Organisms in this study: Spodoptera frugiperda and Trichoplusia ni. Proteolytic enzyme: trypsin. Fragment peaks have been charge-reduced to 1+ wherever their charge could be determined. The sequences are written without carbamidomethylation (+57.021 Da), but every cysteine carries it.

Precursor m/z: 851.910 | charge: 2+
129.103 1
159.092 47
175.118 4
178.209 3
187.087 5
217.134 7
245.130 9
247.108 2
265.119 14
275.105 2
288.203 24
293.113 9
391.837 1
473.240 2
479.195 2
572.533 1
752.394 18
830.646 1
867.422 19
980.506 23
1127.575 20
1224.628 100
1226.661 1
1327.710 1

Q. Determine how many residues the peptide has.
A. Number of residues: 13.

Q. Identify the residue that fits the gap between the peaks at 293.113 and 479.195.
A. The separation is 186.082, consistent with tryptophan (W) at residue mass 186.079.

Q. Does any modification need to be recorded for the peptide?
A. None.

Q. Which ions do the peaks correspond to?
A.
175.118	y1
288.203	y2
752.394	y6
867.422	y7
980.506	y8
1127.575	y9
1224.628	y10
293.113	b2
479.195	b3
275.105	b2-18
265.119	a2
217.134	int. PF-28
245.130	int. PF
473.240	int. PFLD
159.092	immonium W

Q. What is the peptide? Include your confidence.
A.
- EYWPFLDTFTDLR | 99%

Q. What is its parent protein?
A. SFRICE_018338 (SFRICE_018338, A0A2H1W7A6, Spodoptera frugiperda), residues 892 to 904 (not unique: other genes encoding it, 2).

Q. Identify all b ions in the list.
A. b2 and b3.

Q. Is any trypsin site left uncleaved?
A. No, none.